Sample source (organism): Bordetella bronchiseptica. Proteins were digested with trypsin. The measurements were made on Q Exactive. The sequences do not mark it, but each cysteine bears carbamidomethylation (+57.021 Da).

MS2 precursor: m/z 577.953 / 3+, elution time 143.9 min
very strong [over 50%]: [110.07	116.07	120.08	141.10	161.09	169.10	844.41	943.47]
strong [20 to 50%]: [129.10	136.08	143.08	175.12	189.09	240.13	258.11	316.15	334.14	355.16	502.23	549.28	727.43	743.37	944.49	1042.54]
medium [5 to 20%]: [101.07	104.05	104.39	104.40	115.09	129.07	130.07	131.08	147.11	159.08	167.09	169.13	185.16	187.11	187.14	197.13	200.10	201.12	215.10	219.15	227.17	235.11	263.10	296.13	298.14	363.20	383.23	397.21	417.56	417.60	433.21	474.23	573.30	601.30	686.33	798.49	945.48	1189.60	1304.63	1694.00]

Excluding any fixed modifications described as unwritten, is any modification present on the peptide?
No modifications to list.

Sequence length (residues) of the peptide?
It has 16 residues.

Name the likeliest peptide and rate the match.
1) STPAADFVVTGHWSTR: 99%

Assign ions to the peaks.
175.12,y(1)
363.20,y(3)
549.28,y(4)
686.33,y(5)
743.37,y(6)
844.41,y(7)
943.47,y(8)
1042.54,y(9)
1189.60,y(10)
1304.63,y(11)
189.09,b(2)
161.09,a(2)
240.13,int PAA
258.11,int AAD
296.13,int TGH
334.14,int ADF
355.16,int PAAD
433.21,int ADFV
502.23,int PAADF
601.30,int PAADFV
110.07,Imm-H
120.08,Imm-F

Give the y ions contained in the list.
y1, y3, y4, y5, y6, y7, y8, y9, y10 and y11.

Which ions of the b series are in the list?
b2.

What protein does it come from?
Phosphoserine aminotransferase (serC, Q7WGU2), residues 93 to 108.

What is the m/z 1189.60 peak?
The ion y(10) gives the peak at m/z 1189.60; it corresponds to the last 10 residues (FVVTGHWSTR), charge 1+.